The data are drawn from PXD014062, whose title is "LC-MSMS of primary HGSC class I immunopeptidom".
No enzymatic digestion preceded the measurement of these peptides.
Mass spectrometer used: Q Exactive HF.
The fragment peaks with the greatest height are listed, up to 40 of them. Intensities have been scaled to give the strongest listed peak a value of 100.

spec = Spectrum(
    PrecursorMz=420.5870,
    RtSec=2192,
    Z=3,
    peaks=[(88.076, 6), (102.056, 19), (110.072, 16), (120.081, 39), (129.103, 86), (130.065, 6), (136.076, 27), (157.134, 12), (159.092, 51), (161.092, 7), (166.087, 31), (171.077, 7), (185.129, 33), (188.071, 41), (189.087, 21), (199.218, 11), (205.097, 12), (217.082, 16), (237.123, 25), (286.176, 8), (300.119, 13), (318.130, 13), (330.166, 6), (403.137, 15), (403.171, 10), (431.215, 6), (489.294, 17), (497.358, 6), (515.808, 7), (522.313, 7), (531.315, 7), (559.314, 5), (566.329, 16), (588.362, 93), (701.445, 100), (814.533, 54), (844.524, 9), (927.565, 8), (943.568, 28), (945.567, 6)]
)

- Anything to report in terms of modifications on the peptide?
  No.

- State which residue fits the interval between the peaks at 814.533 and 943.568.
  A gap of 129.035 fits glutamate (E), residue mass 129.043.

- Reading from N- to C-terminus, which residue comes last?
  The residue is tryptophan (W).

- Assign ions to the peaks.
  205.097 is y1 +W, 489.294 is y3 +RK, 588.362 is y4 +V, 701.445 is y5 +L, 814.533 is y6 +L, 943.568 is y7 +E, 515.808 is y8^2 +S, 566.329 is y9^2 +T, 159.092 is b3^2 +KTS, 559.314 is b5 +EL, 927.565 is b8 +LVR, 286.176 is y4-NH3^2, 531.315 is a5, 161.092 is int(TS-CO), 171.077 is int(TS-H2O), 189.087 is int(TS), 217.082 is int(SE), 300.119 is int(TSE-H2O), 318.130 is int(TSE), 330.166 is int(SEL), 431.215 is int(TSEL), 497.358 is int(LVRK), 102.056 is imm(E)

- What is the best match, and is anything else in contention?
  KTSELLVRKW (99%)

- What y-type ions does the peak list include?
  y1, y3, y4, y5, y6, y7, y8 and y9.